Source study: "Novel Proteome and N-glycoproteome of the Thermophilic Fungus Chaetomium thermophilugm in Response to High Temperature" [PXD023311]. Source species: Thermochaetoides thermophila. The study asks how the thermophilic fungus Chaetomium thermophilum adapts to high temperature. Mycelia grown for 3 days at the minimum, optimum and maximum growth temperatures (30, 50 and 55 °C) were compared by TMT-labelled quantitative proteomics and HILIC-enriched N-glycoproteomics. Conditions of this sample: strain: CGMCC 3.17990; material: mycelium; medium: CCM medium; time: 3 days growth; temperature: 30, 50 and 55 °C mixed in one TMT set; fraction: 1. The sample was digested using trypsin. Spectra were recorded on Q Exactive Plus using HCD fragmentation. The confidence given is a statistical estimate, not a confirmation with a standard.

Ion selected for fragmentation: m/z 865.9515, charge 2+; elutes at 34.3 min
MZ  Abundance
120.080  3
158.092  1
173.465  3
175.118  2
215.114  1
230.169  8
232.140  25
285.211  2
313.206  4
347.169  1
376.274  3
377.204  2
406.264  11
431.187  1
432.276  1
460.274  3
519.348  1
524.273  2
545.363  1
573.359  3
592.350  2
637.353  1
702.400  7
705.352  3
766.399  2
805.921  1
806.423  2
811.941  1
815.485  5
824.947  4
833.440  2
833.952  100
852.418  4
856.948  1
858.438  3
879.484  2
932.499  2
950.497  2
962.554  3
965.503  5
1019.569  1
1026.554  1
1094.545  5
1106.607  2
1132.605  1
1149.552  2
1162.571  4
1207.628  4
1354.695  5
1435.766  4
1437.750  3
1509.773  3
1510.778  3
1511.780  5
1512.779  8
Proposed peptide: [TMT6plex]-M[Oxidation]FIELFGSLTDGR (99%)
Modified residues: a TMT 6/10/11-plex tag on the N-terminus and oxidation on M1
Calculated monoisotopic mass: 1729.8912 Da
Precursor error: -1.6 ppm
Share of listed intensity explained: 74%
Bond coverage: 9 of 12
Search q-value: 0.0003
From protein: Aldehyde-forming enzyme-like protein (CTHT_0050960, G0SD93)
Measured neutral mass: 1729.888 Da
Peaks accounted for:
m/z 833.952: parent-CH4SO^2+
m/z 232.140: y2
m/z 230.169: whole tag
m/z 702.400: b4-CH4SO
m/z 815.485: b5-CH4SO
m/z 1094.545: y10
m/z 1354.695: y12
m/z 965.503: y9
m/z 852.418: y8
m/z 1435.766: b11-CH4SO
m/z 1207.628: y11
m/z 460.274: b2-CH4SO
m/z 705.352: y7
m/z 573.359: b3-CH4SO
m/z 962.554: b6-CH4SO
m/z 120.080: imm. F
m/z 377.204: b1
m/z 879.484: b5
m/z 766.399: b4
m/z 175.118: y1
m/z 1106.607: b8-CH4SO
m/z 524.273: b2
m/z 347.169: y3
m/z 158.092: y1-NH3
m/z 637.353: b3
m/z 215.114: y2-NH3
m/z 856.948: parent-H2O^2+
m/z 1019.569: b7-CH4SO
m/z 431.187: y4-NH3
m/z 1026.554: b6